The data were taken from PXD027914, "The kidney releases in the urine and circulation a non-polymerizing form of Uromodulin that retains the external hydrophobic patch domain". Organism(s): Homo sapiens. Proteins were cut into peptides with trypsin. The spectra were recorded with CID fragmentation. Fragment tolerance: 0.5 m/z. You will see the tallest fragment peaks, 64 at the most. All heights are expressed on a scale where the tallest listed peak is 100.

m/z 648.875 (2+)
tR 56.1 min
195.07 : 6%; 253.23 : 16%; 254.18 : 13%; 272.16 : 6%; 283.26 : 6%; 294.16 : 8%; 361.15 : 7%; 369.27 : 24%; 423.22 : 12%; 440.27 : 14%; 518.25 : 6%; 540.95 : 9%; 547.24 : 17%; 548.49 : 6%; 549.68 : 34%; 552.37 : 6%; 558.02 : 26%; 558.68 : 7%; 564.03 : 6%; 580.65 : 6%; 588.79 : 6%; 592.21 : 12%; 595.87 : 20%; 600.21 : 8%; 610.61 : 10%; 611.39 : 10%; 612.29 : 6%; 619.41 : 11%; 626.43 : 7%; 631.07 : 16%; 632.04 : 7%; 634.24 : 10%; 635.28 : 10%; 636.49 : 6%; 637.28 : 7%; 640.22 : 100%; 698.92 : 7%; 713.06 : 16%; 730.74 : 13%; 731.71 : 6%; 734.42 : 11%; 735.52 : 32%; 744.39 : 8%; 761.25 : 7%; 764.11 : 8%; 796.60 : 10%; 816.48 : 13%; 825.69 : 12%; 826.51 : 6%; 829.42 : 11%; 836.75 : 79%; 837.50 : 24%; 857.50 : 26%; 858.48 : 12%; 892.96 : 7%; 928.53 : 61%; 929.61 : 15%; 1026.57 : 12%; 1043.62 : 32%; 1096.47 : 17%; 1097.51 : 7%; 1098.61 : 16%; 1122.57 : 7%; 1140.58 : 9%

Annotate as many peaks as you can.
- 440.27: y4
- 829.42: y7
- 928.53: y8
- 1043.62: y9
- 1140.58: y10
- 254.18: b2
- 369.27: b3
- 744.39: b6
- 857.50: b7
- 423.22: y4-NH3
- 1026.57: y9-NH3
- 640.22: p-H2O²⁺
- 858.48: b7+i
- 929.61: y8+i

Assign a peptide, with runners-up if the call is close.
RPDVYLLPPAR
Confidence: firm

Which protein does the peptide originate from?
Immunoglobulin heavy constant mu (IGHM, P01871), residues 328 to 338 (not unique: other genes encoding it, 1).